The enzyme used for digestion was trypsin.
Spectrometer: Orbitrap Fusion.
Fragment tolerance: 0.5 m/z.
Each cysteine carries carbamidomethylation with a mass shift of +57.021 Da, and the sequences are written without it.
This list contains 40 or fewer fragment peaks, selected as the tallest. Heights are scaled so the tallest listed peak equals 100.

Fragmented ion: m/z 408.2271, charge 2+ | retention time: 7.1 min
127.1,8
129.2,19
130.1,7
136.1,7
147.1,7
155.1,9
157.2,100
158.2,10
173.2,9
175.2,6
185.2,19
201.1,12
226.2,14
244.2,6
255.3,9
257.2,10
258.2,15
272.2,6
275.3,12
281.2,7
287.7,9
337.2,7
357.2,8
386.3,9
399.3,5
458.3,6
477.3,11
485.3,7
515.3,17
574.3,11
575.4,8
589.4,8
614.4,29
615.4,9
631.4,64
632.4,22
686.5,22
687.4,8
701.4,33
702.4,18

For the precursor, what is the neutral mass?
With 1.00728 as the proton mass, (m/z − 1.00728) × 2 = 814.440 Da.

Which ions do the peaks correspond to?
147.1 y1 +K, 275.3 y2 +Q, 477.3 y4 +AM, 574.3 y5 +P, 287.7 y5++, 631.4 y6 +G, 185.2 b2 +AI, 129.2 y1-H2O, 257.2 y2-H2O, 258.2 y2-NH3, 614.4 y6-NH3, 157.2 a2, 399.3 precursor-H2O++, 615.4 y6-NH3 isotope, 632.4 y6 isotope

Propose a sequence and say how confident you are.
1. AIGPAMQK, 99%

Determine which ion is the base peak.
The signal at m/z 157.2 corresponds to a2, namely the first 2 residues (AI), charge 1+, minus CO.